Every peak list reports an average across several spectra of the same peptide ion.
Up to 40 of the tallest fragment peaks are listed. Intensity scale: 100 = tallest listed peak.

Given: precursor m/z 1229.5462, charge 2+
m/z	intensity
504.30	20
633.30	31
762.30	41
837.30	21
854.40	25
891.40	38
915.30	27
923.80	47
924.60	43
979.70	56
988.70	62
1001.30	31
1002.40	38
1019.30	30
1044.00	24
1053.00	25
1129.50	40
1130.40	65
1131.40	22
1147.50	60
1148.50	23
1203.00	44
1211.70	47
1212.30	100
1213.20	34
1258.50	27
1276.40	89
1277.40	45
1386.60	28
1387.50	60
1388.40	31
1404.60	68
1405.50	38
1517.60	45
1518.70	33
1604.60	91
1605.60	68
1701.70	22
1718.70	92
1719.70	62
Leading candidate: Q(-17.03)LEEEKNSLQEQQEEEEEAR
How sure: 99%
Other contenders: none
Modified residues: cyclisation to pyroglutamate on Q1
Formula: C99H156N28O45
Monoisotopic mass: 2457.0779 Da
Bonds covered: 14 of 19
Protein: Myosin-10 (Myh10, Q9JLT0)
Stretches of unproven order: Q1-E3, E17-R20
Marked peaks: 504.30 is y4 | 633.30 is y5 | 762.30 is y6 | 891.40 is y7 | 1019.30 is y8 | 1147.50 is y9 | 1276.40 is y10 | 1404.60 is y11 | 1517.60 is y12 | 1604.60 is y13 | 1718.70 is y14 | 923.80 is y15(2+) | 988.70 is y16(2+) | 1053.00 is y17(2+) | 854.40 is b7 | 1258.50 is y10-18 | 1386.60 is y11-18 | 1701.70 is y14-17 | 1044.00 is y17-18(2+) | 837.30 is b7-17 | 1148.50 is y9 iso1 | 1277.40 is y10 iso1 | 1405.50 is y11 iso1 | 1518.70 is y12 iso1 | 1605.60 is y13 iso1 | 1719.70 is y14 iso1

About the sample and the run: Source species: Rattus norvegicus. Precursor fragmentation: CID. Low-resolution MS/MS; allow 0.5 m/z on fragment masses.